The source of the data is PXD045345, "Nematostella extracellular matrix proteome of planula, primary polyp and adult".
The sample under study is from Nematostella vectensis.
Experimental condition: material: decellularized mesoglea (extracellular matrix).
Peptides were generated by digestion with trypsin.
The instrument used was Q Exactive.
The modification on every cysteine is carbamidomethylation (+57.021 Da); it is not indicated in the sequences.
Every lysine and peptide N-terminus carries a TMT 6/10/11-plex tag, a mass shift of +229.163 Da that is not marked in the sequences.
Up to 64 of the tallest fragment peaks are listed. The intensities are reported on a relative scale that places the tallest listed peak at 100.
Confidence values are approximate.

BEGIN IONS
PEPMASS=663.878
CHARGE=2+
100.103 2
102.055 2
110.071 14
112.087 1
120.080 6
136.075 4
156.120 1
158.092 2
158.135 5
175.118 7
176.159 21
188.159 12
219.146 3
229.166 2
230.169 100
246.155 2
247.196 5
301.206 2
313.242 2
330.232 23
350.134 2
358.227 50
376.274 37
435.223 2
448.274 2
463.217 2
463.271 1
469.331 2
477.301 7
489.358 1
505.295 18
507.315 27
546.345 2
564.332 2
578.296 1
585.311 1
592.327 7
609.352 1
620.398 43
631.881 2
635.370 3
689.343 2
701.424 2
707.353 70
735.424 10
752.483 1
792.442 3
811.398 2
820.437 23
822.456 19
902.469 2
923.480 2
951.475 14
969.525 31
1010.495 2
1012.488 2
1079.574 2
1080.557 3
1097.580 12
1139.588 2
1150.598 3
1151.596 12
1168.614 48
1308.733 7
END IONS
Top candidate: QFSDIMK (prob. 0.99)
Modifications: only the fixed ones
Formula: C54[13C]8H101N11[15N]2O16S
Theoretical neutral mass: 1325.7419 Da
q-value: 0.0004
Measured neutral mass: 1325.741 Da
Stretches of unproven order: none
What each peak is:
- whole tag, 230.169
- b4, 707.353
- b1, 358.227
- y3, 620.398
- y1, 376.274
- y6, 969.525
- y2, 507.315
- a1, 330.232
- b5, 820.437
- y5, 822.456
- b2, 505.295
- b6, 951.475
- y4, 735.424
- a2, 477.301
- b3, 592.327
- Imm-F, 120.080
- a5, 792.442
- internal FSD, 350.134
- b4-18, 689.343
- a6, 923.480
- a3, 564.332
- internal FSDI, 463.217